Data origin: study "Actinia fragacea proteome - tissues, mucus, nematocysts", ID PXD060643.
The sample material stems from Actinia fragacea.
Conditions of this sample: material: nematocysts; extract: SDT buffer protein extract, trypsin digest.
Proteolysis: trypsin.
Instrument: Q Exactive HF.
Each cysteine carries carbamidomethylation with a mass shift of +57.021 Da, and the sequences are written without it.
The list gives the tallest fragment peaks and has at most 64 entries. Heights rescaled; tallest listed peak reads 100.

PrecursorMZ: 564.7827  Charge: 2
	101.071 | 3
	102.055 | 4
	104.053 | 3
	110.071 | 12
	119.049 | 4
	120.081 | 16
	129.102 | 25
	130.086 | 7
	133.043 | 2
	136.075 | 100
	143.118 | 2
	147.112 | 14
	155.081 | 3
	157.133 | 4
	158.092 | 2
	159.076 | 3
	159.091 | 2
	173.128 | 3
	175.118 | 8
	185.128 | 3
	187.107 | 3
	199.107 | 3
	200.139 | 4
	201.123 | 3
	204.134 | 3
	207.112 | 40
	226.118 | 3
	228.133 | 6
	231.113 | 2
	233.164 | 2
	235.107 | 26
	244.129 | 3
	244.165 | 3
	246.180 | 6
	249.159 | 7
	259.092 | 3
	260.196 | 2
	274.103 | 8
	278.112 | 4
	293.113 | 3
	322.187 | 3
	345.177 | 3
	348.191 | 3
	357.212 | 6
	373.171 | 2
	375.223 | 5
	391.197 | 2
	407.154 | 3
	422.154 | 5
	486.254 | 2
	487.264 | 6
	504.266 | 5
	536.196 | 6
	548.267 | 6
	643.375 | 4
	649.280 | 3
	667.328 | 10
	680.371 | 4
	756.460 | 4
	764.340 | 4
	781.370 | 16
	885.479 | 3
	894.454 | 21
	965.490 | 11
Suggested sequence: YALNYEEVK (99%)
Modifications: none
Formula: C52H77N11O17
Theoretical neutral mass: 1127.5499 Da
Intensity explained: 71%
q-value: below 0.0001
From protein: 40S ribosomal protein S4 (LOC116290685, A0A6P8HDA6)
Residues: 82-90
Measured neutral mass: 1127.551 Da
Order not fixed by the main ion series: none
Fragment matches:
imm E	102.055
y1-H2O	129.102
y1-NH3	130.086
imm Y	136.075
y1	147.112
internal AL-CO	157.133
internal AL	185.128
internal LN-CO	200.139
a2	207.112
internal LN	228.133
b2	235.107
y2	246.180
internal EE	259.092
internal NY	278.112
internal YE	293.113
b3	348.191
y3-H2O	357.212
y3	375.223
internal LNY	391.197
internal NYE	407.154
internal YEE	422.154
y4-H2O	486.254
y4	504.266
internal NYEE	536.196
y5	667.328
y6-NH3	764.340
y6	781.370
y7	894.454
y8	965.490